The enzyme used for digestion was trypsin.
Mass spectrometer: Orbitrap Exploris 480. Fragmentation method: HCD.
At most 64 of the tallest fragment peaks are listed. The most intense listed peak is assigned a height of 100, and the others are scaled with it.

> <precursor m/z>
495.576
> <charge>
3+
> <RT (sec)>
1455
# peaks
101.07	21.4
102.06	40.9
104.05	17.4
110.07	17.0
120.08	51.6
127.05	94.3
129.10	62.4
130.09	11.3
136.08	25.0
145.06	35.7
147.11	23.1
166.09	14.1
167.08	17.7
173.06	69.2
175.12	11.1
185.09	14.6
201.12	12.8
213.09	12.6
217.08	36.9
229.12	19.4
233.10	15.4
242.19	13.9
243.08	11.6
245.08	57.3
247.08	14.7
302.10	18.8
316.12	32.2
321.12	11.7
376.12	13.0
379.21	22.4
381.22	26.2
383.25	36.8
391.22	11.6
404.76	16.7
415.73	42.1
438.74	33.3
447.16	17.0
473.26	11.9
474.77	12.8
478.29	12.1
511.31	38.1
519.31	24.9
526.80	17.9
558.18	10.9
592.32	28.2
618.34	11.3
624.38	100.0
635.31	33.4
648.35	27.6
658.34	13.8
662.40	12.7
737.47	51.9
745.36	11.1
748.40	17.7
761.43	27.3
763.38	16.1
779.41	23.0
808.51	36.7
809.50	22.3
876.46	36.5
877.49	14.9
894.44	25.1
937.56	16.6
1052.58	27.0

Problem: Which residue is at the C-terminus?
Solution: Lysine (K)

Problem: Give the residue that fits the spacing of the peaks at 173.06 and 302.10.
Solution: The interval measures 129.04 and matches glutamate (E), residue mass 129.04.

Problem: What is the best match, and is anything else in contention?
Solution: GDEMDEAIIQHVK
Est. probability: 0.99

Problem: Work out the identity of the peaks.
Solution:
imm(Q)	101.07
imm(E)	102.06
imm(M)	104.05
imm(H)	110.07
y1-H2O	129.10
y1-NH3	130.09
a2	145.06
y1	147.11
b2	173.06
b3	302.10
internal DEA	316.12
internal DEM	376.12
internal IQH	379.21
y3	383.25
y7++	404.76
internal MDEA	447.16
internal IQHV	478.29
y4	511.31
y9++	526.80
y10++	592.32
y5	624.38
y6	737.47
y7	808.51
y8	937.56
y9	1052.58